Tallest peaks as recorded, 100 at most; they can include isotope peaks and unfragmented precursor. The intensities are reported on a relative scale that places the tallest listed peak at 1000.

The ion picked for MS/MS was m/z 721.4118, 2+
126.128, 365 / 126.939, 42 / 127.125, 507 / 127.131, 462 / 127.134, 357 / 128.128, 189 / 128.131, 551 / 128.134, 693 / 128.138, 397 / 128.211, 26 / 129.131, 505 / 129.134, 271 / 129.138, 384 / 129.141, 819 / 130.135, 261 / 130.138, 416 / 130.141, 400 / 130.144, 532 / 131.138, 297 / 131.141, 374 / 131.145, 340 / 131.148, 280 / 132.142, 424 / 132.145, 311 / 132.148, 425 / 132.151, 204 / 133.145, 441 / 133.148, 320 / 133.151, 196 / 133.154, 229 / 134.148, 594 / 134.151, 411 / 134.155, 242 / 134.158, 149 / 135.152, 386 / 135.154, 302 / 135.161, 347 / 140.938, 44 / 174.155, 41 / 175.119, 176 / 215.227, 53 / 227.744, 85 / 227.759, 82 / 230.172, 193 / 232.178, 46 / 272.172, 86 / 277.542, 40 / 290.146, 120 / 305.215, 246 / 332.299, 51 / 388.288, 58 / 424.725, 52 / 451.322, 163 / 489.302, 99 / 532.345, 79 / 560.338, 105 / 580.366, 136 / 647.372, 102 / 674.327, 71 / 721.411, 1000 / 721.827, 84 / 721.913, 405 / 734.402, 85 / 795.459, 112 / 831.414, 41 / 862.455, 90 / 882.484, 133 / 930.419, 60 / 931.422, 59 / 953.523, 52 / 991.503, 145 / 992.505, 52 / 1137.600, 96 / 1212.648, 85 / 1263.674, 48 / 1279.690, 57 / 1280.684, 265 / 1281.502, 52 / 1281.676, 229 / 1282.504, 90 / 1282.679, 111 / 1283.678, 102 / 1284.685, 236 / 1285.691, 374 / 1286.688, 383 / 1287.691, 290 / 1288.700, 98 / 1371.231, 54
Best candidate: [+304.2071]-PSASSQEK[+304.2071], probability 0.99
Modified residues: a TMTpro tag on the N-terminus and a TMTpro tag on K8; Formula: C49[13C]14H106N12[15N]4O21; Share of listed intensity explained: 80%; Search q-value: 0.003; Protein: Transcription termination factor 2 (TTF2, Q9UNY4); Location: 232-239; Protein's organism: Homo sapiens; Observed mass: 1440.809 Da; Residues whose order the peaks leave open: P1-S2
Ion assignments:
451.32,y(1)
580.37,y(2)
795.46,y(4)
882.48,y(5)
953.52,y(6)
489.30,b(2)
560.34,b(3)
647.37,b(4)
734.40,b(5)
862.46,b(6)
991.50,b(7)
532.35,a(3)
721.41,p(2+)
305.22,cleaved tag
126.13,reporter
127.13,reporter
127.13,reporter
127.13,reporter
128.13,reporter
128.13,reporter
128.13,reporter
128.14,reporter
129.13,reporter
129.13,reporter
129.14,reporter
129.14,reporter
130.14,reporter
130.14,reporter
130.14,reporter
130.14,reporter
131.14,reporter
131.14,reporter
131.15,reporter
131.15,reporter
132.14,reporter
132.15,reporter
132.15,reporter
132.15,reporter
133.15,reporter
133.15,reporter
133.15,reporter
133.15,reporter
134.15,reporter
134.15,reporter
134.16,reporter
134.16,reporter
135.15,reporter
135.15,reporter
135.16,reporter
721.91,p(2+)+i
992.51,b(7)+i

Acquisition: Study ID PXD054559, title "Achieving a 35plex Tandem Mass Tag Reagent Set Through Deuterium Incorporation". Sample from Homo sapiens. Conditions of this sample: material: cells. Digestion was done with trypsin. Peptides were fragmented with HCD.